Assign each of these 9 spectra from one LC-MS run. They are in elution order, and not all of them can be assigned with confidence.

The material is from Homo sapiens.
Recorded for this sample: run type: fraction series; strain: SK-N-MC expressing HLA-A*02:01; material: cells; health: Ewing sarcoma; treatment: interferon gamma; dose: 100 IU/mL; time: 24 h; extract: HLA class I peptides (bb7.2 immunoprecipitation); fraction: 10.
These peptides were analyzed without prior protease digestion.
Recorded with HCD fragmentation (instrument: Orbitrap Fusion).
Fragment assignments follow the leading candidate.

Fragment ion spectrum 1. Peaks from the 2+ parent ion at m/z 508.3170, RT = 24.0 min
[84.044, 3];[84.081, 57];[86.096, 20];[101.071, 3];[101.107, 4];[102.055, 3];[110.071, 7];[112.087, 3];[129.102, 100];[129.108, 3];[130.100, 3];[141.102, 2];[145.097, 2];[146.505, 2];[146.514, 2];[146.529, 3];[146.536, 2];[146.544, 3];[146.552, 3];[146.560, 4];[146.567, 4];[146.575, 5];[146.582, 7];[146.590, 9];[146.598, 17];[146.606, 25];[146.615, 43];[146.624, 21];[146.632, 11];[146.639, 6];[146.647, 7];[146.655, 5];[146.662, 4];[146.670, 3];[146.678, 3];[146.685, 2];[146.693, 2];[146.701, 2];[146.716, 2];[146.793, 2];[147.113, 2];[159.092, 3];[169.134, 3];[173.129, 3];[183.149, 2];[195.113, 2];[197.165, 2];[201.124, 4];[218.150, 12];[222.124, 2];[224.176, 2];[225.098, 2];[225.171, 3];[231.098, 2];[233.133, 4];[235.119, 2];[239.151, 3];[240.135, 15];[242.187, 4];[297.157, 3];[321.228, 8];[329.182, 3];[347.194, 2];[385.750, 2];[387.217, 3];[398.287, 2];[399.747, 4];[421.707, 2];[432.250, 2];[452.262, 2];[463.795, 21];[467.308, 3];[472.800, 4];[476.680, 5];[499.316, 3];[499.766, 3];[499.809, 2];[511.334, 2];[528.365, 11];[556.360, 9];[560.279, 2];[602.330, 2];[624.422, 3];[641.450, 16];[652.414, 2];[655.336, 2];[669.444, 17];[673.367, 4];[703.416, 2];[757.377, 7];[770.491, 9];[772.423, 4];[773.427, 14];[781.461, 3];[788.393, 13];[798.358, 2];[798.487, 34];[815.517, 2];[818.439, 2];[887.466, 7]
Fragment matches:
218.150  y2
347.194  y3
398.287  b3
556.360  b5
669.444  b6
798.487  b7
399.747  b7++
463.795  b8++
201.124  y2-NH3
329.182  y3-H2O
467.308  b4-H2O
652.414  b6-NH3
781.461  b7-NH3
528.365  a5
641.450  a6
770.491  a7
499.316  parent-H2O++
499.809  parent-NH3++
84.044  immonium E-H2O
84.081  immonium K-NH3
86.096  immonium L/I
101.107  immonium K
102.055  immonium E
112.087  immonium R-NH3
Assignment: RLKSAIEKA
Certainty: good
Bond coverage: 5 of 8 | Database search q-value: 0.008

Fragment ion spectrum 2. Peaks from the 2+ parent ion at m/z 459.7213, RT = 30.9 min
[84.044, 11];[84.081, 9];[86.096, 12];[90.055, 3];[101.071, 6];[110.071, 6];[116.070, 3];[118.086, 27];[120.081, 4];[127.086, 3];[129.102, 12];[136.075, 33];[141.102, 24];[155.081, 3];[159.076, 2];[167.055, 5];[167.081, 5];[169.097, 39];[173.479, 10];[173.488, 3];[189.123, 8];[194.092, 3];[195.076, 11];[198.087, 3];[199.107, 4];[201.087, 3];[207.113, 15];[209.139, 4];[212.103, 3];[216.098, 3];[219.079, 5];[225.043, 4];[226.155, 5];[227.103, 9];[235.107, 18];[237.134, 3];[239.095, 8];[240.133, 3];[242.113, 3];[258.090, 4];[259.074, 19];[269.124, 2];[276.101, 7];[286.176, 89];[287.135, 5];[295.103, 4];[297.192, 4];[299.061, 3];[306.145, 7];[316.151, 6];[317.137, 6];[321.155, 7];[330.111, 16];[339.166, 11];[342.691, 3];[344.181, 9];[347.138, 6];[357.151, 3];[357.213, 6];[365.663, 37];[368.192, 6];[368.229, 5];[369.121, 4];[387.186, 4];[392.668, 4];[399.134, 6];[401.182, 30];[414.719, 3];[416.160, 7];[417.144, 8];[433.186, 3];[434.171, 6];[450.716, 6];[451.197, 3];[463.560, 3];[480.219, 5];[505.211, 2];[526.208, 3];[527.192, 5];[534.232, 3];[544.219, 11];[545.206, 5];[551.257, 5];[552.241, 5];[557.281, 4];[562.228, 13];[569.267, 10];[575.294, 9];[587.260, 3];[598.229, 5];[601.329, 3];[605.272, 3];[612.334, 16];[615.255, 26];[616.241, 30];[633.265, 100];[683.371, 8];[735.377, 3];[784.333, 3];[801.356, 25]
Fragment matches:
118.086  y1
189.123  y2
286.176  y3
357.213  y4
276.101  b2
347.138  b3
434.171  b4
562.228  b5
633.265  b6
801.356  b8
212.103  b2-CH4SO
258.090  b2-H2O
259.074  b2-NH3
330.111  b3-NH3
416.160  b4-H2O
417.144  b4-NH3
544.219  b5-H2O
545.206  b5-NH3
569.267  b6-CH4SO
615.255  b6-H2O
616.241  b6-NH3
784.333  b8-NH3
101.071  a1
534.232  a5
605.272  a6
450.716  parent-H2O++
141.102  AP-CO internal
159.076  AS internal
169.097  AP internal
198.087  SQ-H2O internal
216.098  SQ internal
219.079  M(+15.99)A internal
240.133  APA internal
269.124  ASQ-H2O internal
287.135  ASQ internal
368.192  QAPA internal
84.044  immonium Q-NH3
Assignment: QM(+15.99)ASQAPAV
Certainty: firm
Bond coverage: 7 of 8 | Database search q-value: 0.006
Probable co-eluting peptide: YAAPKAPEA, charge 2, m/z 459.24; its peaks: y1 90.055, b2 235.107, b3 306.145, y3 316.151, y4 387.186, y6 612.334, y7 683.371

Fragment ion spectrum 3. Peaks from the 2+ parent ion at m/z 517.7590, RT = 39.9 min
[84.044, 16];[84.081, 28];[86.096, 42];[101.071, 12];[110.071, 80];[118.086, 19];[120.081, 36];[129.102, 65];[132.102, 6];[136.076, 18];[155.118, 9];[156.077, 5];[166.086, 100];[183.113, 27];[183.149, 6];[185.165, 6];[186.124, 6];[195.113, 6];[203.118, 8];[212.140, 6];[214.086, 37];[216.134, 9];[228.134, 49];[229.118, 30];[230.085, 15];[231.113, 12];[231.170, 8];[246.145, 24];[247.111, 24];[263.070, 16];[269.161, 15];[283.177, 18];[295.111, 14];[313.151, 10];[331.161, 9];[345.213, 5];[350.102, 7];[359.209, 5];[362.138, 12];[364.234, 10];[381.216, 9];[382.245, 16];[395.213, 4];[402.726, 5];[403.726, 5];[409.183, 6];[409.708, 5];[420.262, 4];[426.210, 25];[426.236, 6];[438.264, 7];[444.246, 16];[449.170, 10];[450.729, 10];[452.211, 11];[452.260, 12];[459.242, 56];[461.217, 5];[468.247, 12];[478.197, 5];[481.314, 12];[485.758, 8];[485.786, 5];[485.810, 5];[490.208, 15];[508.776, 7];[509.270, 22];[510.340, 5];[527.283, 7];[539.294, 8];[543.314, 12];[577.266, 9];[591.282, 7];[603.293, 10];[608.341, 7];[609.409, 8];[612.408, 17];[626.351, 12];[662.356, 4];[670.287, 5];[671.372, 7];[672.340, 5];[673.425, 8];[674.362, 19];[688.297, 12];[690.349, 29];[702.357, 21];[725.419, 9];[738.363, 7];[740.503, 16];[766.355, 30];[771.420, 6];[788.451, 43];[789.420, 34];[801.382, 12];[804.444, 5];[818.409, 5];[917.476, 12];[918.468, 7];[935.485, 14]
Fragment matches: nothing assigned
Assignment: no confident match
Some peaks fit a peptide that may have been co-isolated: VM(+15.99)DSKIVQV, charge 2, m/z 517.78; its peaks: y1 118.086, y2 246.145, b2 247.111, y3 345.213, b3 362.138, b4 449.170, b5 577.266, y6 673.425, b6 690.349, y7 788.451, b7 789.420, b8 917.476, y8 935.485

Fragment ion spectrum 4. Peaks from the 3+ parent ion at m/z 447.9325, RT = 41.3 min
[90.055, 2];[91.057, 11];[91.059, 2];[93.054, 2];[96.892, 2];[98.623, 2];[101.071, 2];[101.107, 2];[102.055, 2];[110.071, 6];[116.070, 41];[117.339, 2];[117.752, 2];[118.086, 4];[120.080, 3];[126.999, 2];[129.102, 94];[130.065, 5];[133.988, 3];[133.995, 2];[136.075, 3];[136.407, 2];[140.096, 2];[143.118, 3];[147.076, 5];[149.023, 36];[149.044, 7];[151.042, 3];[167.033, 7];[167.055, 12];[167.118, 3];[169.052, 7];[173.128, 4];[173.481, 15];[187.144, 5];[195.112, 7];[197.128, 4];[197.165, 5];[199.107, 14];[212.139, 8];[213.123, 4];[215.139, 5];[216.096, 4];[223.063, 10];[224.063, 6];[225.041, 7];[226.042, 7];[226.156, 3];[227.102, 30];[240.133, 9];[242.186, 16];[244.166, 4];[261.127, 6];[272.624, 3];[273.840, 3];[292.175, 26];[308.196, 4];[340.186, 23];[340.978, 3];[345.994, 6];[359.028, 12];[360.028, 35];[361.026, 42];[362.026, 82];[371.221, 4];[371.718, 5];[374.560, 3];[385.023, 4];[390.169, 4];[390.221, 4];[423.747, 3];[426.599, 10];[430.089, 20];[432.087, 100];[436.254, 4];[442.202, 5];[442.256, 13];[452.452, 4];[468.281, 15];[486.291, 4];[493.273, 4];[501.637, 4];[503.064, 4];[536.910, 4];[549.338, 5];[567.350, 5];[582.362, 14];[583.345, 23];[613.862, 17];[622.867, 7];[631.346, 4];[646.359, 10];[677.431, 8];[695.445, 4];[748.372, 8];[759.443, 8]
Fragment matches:
116.070  y1
244.166  y2
486.291  y4
583.345  y5
292.175  y5++
195.112  b3++
646.359  b5
759.443  b6
493.273  b8++
613.862  b10++
226.156  y2-H2O
468.281  y4-H2O
212.139  b2-CH4SO
582.362  b5-CH4SO
695.445  b6-CH4SO
371.221  b6-H2O++
101.107  a1
426.599  parent-CH4SO+++
442.256  parent-NH3+++
102.055  immonium E
Assignment: KM(+15.99)LEKLPELKP
Certainty: good
Bond coverage: 7 of 10 | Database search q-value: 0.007

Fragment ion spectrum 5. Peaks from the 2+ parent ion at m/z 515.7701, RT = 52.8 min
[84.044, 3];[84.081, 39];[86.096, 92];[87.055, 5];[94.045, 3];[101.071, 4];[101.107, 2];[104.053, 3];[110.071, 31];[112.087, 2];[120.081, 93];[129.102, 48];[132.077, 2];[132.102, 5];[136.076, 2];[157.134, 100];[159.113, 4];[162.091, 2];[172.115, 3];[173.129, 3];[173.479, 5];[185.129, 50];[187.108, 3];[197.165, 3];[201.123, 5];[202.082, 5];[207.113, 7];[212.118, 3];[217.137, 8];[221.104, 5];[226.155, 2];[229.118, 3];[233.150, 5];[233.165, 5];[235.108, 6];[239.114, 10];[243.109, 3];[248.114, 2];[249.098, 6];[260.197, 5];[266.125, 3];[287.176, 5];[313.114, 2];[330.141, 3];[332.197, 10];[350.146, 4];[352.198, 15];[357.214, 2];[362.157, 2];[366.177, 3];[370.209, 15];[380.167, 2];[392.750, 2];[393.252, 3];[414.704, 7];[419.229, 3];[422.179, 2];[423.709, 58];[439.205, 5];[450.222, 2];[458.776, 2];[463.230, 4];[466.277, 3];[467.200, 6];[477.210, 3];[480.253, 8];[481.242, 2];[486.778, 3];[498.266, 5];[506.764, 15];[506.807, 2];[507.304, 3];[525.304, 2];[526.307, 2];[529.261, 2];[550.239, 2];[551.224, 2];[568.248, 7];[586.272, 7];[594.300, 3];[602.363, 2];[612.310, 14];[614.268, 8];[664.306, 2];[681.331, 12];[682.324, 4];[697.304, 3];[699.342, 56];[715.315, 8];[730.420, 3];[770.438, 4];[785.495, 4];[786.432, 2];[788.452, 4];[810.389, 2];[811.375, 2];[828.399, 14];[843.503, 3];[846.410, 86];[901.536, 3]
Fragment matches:
132.102  y1
233.150  y2
612.310  y5
699.342  y6
846.410  y7
423.709  y7++
185.129  b2
332.197  b3
419.229  b4
450.222  b8++
594.300  y5-H2O
681.331  y6-H2O
828.399  y7-H2O
414.704  y7-H2O++
157.134  a2
506.764  parent-H2O++
207.113  FS-CO internal
235.108  FS internal
266.125  QH internal
380.167  QHN internal
467.200  SQHN internal
84.044  immonium Q-NH3
86.096  immonium L/I
87.055  immonium N
101.071  immonium Q
110.071  immonium H
120.081  immonium F
Assignment: IAFSQHNTI
Certainty: tentative
Other contenders: IAFSQNHTI [tentative]
The peaks leave doubt about the order of one residue pair.
Probable co-eluting peptide: KIDISNVKI, charge 2, m/z 515.32; its peaks: y2 260.197, b3 357.214, b7 770.438, y7 788.452, y8 901.536

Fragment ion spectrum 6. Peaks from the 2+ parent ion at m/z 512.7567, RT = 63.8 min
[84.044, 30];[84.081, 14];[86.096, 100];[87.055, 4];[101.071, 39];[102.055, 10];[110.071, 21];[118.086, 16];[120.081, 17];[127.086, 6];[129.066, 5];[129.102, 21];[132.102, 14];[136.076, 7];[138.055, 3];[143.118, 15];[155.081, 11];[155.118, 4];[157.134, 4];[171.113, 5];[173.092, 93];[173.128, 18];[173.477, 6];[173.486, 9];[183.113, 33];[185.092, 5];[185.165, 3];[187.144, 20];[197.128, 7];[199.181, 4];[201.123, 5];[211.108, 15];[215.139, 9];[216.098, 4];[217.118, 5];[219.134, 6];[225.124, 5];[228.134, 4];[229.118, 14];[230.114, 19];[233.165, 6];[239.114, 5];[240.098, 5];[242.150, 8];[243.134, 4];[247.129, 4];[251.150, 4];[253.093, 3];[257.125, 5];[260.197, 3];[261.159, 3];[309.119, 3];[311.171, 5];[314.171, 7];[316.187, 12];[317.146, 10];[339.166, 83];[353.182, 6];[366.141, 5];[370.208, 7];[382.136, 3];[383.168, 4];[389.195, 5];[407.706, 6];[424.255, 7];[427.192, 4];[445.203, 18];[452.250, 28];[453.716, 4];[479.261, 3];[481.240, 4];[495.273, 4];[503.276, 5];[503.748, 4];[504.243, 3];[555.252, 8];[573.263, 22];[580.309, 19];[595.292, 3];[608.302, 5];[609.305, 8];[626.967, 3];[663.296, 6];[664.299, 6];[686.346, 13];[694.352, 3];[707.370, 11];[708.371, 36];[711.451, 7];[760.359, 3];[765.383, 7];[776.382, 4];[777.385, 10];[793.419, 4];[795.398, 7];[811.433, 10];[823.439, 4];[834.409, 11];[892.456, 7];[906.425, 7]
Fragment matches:
173.092  y2
230.114  y3
317.146  y4
445.203  y5
573.263  y6
686.346  y7
211.108  b2
339.166  b3
452.250  b4
580.309  b5
708.371  b6
795.398  b7
155.081  y2-H2O
427.192  y5-H2O
555.252  y6-H2O
777.385  b7-H2O
834.409  b8-H2O
84.044  a1
183.113  a2
311.171  a3
424.255  a4
503.748  parent-H2O++
504.243  parent-NH3++
216.098  QS internal
228.134  VQ internal
242.150  QL internal
257.125  QQ internal
370.208  QLQ internal
86.096  immonium L/I
101.071  immonium Q
Assignment: (-17.03)-QVQLQQSGPG
Certainty: firm
Bond coverage: 7 of 9 | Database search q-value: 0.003

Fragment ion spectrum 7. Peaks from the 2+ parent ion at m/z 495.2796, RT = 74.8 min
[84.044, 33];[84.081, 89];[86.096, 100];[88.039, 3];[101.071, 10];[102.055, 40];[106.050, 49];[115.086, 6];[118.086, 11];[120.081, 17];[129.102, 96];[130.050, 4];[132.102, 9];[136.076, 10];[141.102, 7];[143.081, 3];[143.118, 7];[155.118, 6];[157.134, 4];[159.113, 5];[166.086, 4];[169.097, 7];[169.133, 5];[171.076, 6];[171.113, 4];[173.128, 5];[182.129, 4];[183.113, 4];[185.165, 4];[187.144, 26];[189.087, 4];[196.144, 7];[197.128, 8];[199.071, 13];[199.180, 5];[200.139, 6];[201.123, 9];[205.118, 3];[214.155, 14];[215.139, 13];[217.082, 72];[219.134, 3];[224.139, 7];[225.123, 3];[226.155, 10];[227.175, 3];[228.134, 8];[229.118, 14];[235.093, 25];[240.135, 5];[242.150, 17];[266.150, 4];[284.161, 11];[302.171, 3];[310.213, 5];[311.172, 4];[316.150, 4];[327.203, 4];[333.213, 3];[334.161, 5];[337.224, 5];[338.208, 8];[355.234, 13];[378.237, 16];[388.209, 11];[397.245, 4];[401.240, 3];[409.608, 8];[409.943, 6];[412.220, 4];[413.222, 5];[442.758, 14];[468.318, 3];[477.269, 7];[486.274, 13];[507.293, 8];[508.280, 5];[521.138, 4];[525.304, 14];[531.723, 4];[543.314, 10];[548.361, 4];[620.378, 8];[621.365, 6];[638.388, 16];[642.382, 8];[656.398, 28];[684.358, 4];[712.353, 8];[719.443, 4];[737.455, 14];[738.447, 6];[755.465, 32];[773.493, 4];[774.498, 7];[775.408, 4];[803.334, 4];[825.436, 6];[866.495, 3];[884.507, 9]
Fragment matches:
106.050  y1
235.093  y2
334.161  y3
242.150  b2
355.234  b3
543.314  b5
656.398  b6
755.465  b7
884.507  b8
88.039  y1-H2O
217.082  y2-H2O
316.150  y3-H2O
224.139  b2-H2O
225.123  b2-NH3
337.224  b3-H2O
338.208  b3-NH3
525.304  b5-H2O
638.388  b6-H2O
737.455  b7-H2O
738.447  b7-NH3
866.495  b8-H2O
101.071  a1
214.155  a2
486.274  parent-H2O++
284.161  IST-H2O internal
302.171  IST internal
401.240  STLV internal
84.044  immonium E-H2O
86.096  immonium L/I
102.055  immonium E
Assignment: QLISTLVES
Certainty: firm
Bond coverage: 6 of 8 | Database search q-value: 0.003

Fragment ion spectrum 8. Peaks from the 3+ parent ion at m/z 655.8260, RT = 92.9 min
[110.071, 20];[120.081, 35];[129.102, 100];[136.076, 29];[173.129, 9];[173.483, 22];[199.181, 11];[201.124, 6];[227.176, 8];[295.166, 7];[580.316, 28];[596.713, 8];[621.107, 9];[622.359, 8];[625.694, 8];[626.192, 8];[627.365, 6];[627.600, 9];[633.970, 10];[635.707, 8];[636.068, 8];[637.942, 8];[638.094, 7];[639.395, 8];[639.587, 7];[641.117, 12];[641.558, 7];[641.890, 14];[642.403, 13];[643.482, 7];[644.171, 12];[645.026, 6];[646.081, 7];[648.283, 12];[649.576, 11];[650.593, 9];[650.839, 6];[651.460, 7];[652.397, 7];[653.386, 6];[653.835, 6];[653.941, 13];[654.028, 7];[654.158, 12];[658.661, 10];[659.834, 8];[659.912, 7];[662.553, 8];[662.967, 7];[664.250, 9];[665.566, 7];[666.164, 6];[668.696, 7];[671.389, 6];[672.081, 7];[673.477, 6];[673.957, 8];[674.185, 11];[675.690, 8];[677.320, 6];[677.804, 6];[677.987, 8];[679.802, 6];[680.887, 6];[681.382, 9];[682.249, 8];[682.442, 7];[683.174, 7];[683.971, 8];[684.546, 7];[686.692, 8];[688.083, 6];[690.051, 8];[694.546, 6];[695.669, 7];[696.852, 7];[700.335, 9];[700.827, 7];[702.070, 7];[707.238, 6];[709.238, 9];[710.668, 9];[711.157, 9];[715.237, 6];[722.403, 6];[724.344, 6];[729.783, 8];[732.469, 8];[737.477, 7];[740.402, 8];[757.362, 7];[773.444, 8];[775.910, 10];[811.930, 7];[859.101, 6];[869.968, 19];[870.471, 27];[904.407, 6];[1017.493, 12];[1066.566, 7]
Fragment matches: nothing assigned
Assignment: unassigned

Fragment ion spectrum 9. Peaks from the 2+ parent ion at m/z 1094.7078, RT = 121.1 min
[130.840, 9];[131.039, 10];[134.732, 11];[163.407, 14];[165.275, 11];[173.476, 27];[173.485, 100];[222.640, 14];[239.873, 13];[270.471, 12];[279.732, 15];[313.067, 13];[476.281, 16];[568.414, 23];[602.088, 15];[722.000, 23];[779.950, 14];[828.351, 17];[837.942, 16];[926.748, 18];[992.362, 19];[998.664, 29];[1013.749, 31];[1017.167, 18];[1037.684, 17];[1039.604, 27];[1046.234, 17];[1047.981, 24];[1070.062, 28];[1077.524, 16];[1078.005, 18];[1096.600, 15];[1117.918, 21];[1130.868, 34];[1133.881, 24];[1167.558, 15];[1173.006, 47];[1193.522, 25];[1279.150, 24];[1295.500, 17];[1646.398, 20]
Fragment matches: nothing assigned
Assignment: none found